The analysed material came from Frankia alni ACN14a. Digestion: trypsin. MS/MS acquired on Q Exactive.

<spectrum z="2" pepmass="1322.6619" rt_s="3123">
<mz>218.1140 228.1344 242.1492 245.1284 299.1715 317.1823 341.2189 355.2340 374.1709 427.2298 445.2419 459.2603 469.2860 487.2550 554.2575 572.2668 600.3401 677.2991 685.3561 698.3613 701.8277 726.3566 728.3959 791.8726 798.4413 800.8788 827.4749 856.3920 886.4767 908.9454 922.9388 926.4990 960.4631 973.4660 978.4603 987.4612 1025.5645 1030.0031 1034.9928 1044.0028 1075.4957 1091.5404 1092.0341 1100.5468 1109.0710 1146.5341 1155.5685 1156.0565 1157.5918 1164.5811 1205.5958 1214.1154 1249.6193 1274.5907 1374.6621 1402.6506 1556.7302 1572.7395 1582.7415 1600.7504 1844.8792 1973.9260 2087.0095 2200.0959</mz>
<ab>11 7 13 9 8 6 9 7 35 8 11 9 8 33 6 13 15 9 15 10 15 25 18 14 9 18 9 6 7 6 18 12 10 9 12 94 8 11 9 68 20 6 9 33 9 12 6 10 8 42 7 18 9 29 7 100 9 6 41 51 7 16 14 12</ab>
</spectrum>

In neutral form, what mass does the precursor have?
Applying (m/z − 1.00728) × 2 yields 2643.309 Da.

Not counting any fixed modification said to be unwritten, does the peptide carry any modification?
No modification to report.

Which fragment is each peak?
{"y2": 218.1140, "y3": 317.1823, "y4": 445.2419, "b7": 726.3566, "b9": 960.4631, "b10": 1075.4957, "b11": 1146.5341, "b12": 1274.5907, "b13": 1402.6506, "b13++": 701.8277, "b15": 1600.7504, "b15++": 800.8788, "b17": 1844.8792, "b17++": 922.9388, "b18": 1973.9260, "b18++": 987.4612, "b19": 2087.0095, "b19++": 1044.0028, "b20": 2200.0959, "b20++": 1100.5468, "b21++": 1164.5811, "b22++": 1214.1154, "b23++": 1249.6193, "y3-H2O": 299.1715, "y4-H2O": 427.2298, "b2-H2O": 245.1284, "b15-H2O": 1582.7415, "b15-H2O++": 791.8726, "b18-H2O++": 978.4603, "b19-H2O++": 1034.9928, "b20-H2O++": 1091.5404, "b20-NH3++": 1092.0341, "b21-H2O++": 1155.5685, "b22-NH3++": 1205.5958, "a7": 698.3613, "a13": 1374.6621, "int(QV)": 228.1344, "int(IQ)": 242.1492, "int(IQV)": 341.2189, "int(IIQ)": 355.2340, "int(PFE)": 374.1709, "int(PFEI)": 487.2550, "int(PFEII)": 600.3401, "int(PHDAQQ)": 677.2991, "int(PTPFEI)": 685.3561, "int(PFEIIQ)": 728.3959}

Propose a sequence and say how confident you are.
1) VYAGPTHPHDAQQPTPFEIIQVAQ [99%]

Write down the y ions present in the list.
y2, y3 and y4.